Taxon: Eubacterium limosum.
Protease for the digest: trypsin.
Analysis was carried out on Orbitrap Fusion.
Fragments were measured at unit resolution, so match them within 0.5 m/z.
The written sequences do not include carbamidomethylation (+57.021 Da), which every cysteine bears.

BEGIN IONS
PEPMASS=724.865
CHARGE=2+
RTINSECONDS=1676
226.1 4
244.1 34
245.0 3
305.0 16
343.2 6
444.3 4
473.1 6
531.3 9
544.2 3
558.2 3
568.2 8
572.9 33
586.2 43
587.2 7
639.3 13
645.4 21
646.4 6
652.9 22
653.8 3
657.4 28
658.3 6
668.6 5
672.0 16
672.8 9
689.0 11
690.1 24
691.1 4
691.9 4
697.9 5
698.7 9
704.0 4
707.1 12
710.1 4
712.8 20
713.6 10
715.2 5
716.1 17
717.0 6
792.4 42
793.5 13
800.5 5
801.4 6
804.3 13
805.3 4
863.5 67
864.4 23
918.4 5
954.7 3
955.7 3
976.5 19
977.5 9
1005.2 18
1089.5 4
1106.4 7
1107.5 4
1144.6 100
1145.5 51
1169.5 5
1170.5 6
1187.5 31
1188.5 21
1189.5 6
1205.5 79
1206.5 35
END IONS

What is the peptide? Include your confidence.
1. SGCPALAFNSTVPK (99%)

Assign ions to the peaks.
226.1  y2-H2O
244.1  y2
305.0  b3
343.2  y3
444.3  y4
473.1  b5
531.3  y5
558.2  a6
568.2  b6-H2O
572.9  y11 2+
586.2  b6
587.2  b6 13C
639.3  b7-H2O
645.4  y6
646.4  y6 13C
652.9  y12 2+
657.4  b7
658.3  b7 13C
716.1  prec-H2O 2+
792.4  y7
793.5  y7 13C
804.3  b8
805.3  b8 13C
863.5  y8
864.4  y8 13C
918.4  b9
976.5  y9
977.5  y9 13C
1089.5  b11-NH3
1106.4  b11
1107.5  b11 13C
1144.6  y11
1145.5  y11 13C
1187.5  b12-H2O
1205.5  b12
1206.5  b12 13C